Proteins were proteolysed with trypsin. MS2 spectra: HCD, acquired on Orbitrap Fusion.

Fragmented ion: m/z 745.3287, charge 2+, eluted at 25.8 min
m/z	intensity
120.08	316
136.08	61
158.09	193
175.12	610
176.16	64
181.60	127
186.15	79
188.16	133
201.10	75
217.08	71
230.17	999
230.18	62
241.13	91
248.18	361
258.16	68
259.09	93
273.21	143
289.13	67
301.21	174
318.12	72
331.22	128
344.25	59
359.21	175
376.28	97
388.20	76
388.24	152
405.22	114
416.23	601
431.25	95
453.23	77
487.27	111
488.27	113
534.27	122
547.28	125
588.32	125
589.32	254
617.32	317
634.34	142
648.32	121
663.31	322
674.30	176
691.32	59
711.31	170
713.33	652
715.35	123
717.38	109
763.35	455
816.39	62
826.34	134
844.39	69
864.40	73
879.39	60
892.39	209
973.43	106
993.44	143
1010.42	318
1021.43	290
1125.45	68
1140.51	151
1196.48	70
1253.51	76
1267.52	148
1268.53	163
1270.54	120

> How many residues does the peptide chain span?
Residues: 10.

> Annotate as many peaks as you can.
120.08 [immonium F], 158.09 [y1-NH3], 175.12 [y1], 230.17 [intact tag], 258.16 [y2-CH4SO], 273.21 [a1], 301.21 [b1], 388.24 [a2], 405.22 [y3-CH4SO], 416.23 [b2], 534.27 [y4-CH4SO], 547.28 [b3], 648.32 [b4], 663.31 [y5-CH4SO], 713.33 [precursor-CH4SO 2+], 763.35 [b5], 864.40 [a6], 879.39 [y7-CH4SO], 892.39 [b6], 993.44 [a7], 1010.42 [y8-CH4SO], 1021.43 [b7], 1125.45 [y9-CH4SO]

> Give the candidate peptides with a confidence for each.
(tmt)-ADMTDEEFM(ox)R
Match confidence: near certain

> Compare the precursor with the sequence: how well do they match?
We calculate m/z 745.3287, so the error is +0.1 ppm.